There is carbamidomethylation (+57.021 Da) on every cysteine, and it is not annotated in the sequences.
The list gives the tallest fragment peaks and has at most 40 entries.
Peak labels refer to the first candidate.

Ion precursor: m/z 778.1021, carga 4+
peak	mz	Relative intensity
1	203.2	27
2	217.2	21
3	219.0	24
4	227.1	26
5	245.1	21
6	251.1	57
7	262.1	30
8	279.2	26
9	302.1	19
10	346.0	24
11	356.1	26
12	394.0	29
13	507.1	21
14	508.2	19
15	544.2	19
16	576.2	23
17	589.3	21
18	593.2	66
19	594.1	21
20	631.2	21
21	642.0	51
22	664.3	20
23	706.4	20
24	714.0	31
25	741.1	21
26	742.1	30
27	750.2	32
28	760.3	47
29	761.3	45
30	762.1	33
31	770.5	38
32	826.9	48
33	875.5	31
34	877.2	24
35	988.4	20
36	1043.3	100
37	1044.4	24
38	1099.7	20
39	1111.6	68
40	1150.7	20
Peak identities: b2 (203.2) | y4 (507.1) | y11++ (642.0) | y12++ (706.4) | y13++ (770.5) | y14++ (826.9) | y18++ (1043.3) | y19++ (1099.7)
Suggested sequence: AMFNTDMTIGDEMLQEVLSHHSDTQMK [strong]
Modified residues: none
Formula: C129H205N35O46S4
Error: +4.2 ppm
Source protein: DNA helicase IV (helD, O32215)
Position in protein: 181-207
Taxon: Bacillus subtilis
Stretches of unproven order: A1-M2, F3-T8, G10-M13, V17-D23, T24-K27

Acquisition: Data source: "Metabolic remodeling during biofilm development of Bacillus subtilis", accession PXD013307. Derived from Bacillus subtilis subsp. subtilis NCIB 3610 = ATCC 6051 = DSM 10. Conditions of this sample: strain: NCIB 3610; material: pellicle biofilm cells; time: 28 h. The digest was prepared with trypsin. The fragments were produced by HCD. Fragment tolerance: 0.5 m/z.